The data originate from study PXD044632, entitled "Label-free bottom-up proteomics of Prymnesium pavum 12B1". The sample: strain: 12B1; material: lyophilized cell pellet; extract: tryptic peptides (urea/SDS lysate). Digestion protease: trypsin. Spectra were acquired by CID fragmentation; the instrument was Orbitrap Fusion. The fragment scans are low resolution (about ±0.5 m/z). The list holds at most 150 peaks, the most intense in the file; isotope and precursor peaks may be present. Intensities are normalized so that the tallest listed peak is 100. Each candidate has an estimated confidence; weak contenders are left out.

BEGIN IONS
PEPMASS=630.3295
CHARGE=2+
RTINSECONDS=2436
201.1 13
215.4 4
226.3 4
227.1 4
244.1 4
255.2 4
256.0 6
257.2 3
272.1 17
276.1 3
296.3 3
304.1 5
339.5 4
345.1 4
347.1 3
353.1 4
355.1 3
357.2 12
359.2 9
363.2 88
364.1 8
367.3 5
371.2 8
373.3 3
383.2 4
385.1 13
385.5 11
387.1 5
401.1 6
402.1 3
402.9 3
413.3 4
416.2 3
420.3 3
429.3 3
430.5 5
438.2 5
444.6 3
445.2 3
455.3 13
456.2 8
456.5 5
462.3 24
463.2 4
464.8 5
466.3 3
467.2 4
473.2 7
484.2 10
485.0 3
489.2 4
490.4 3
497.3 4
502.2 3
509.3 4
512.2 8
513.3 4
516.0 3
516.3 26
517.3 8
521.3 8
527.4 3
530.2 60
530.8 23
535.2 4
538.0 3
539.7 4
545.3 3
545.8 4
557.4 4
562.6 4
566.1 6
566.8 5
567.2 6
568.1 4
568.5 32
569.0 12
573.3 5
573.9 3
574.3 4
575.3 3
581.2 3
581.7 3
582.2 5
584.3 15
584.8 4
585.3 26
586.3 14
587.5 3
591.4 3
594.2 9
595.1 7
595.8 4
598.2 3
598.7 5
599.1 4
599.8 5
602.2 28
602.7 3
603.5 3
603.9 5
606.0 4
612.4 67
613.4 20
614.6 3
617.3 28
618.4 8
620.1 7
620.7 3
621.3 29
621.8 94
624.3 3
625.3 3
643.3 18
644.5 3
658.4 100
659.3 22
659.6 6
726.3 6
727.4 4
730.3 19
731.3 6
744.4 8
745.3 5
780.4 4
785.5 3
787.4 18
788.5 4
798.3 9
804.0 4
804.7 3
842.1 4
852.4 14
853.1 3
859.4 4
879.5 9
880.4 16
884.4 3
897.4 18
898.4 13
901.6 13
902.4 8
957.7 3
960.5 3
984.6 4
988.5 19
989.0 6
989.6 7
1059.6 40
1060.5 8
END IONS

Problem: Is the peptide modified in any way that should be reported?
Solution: No, none to report.

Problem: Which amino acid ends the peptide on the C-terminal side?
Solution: R = arginine.

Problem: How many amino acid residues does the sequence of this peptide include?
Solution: 12 residues.

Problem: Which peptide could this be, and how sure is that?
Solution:
* SIASNEPVVSTR (0.99)

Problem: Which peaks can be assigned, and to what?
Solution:
276.1	y2
363.2	y3
462.3	y4
658.4	y6
787.4	y7
901.6	y8
988.5	y9
1059.6	y10
530.2	y10++
201.1	b2
272.1	b3
359.2	b4
473.2	b5
602.2	b6
798.3	b8
897.4	b9
345.1	y3-H2O
884.4	y8-NH3
455.3	b5-H2O
584.3	b6-H2O
585.3	b6-NH3
780.4	b8-H2O
879.5	b9-H2O
880.4	b9-NH3
244.1	a3
621.3	p-H2O++
364.1	y3 isotope
463.2	y4 isotope
659.3	y6 isotope
788.5	y7 isotope
898.4	b9 isotope
1060.5	y10 isotope